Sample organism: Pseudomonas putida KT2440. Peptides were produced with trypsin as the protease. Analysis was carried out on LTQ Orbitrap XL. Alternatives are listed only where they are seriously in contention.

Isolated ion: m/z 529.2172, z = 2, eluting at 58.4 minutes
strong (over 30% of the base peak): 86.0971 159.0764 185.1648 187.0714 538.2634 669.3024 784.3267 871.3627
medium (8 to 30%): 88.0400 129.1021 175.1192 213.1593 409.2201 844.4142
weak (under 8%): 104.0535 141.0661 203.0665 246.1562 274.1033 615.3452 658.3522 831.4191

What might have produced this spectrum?
#1 DASDMEYAR - 99%

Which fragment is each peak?
159.0764,a2+
187.0714,b2+
871.3627,y7+
669.3024,y5+
784.3267,y6+
538.2634,y4+
175.1192,y1+
409.2201,y3+
88.0400,a1+
104.0535,imm M
274.1033,b3+
246.1562,y2+
203.0665,SD internal